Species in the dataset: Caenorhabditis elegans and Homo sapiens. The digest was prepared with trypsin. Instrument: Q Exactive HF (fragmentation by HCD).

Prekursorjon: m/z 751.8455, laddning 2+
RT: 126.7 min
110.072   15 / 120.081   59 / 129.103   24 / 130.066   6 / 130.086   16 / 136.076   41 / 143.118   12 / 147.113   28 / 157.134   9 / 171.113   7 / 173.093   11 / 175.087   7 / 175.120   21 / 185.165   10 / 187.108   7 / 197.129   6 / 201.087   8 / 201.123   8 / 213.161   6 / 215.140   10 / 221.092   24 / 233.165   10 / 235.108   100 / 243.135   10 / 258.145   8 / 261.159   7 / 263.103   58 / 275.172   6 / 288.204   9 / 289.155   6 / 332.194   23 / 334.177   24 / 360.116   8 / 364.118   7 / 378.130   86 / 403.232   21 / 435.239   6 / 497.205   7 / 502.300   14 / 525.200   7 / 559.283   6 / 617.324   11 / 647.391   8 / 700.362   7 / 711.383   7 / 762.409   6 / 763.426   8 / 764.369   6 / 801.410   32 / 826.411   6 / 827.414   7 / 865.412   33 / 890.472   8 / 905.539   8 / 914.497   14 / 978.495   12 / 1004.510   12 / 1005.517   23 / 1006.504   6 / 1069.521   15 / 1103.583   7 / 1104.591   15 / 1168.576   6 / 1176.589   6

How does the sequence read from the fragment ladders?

A precursor at m/z 751.8455 with charge 2+ means a neutral mass of 1501.676 Da.

y series, read from the C-terminus, beginning at water plus a proton (19.018):
y1 147.113: +128.095 = K
y2 275.172: +128.059 = Q
y3 332.194: +57.022 = G
y4 403.232: +71.038 = A
y5 502.300: +99.068 = V
y6 617.324: +115.024 = D
y7 764.369: +147.045 = M(+15.99)
y8 865.412: +101.043 = T
y9 978.495: +113.083 = L/I
Taking the last y ion from MH+ leaves 524.19 = a gap, left open

b ladder as read from the N-terminus, with a proton (1.007) as the base:
b2 263.103: +262.096 = a gap that may be D + F, or M + M (this step gives no order)
b3 378.130: +115.027 = D
b4 525.200: +147.070 = F

The steps fix {262.096}DFLTM[+15.9949]DVAGQK, where a mass stands for residues that they leave open. Read L as L or I.

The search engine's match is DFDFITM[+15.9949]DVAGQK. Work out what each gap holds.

262.096 = DF (calculated 262.095)
Total: 1501.676 Da calculated, 1501.676 Da from the precursor.

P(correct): 99%
Peak labels: imm F at 120.081 | y1-H2O+ at 129.103 | y1-NH3+ at 130.086 | int VA-CO at 143.118 | y1+ at 147.113 | int VA at 171.113 | int IT-H2O at 197.129 | int IT at 215.140 | int FI-CO at 233.165 | a2+ at 235.108 | y2-NH3+ at 258.145 | int FI at 261.159 | b2+ at 263.103 | y2+ at 275.172 | y3+ at 332.194 | int TM[+15.9949]D at 364.118 | b3+ at 378.130 | y4+ at 403.232 | a4+ at 497.205 | y5+ at 502.300 | b4+ at 525.200 | y6+ at 617.324 | y7-CH4SO+ at 700.362 | y7+ at 764.369 | y8-CH4SO+ at 801.410 | y8+ at 865.412 | y9-CH4SO+ at 914.497 | y9+ at 978.495 | y11-CH4SO+ at 1176.589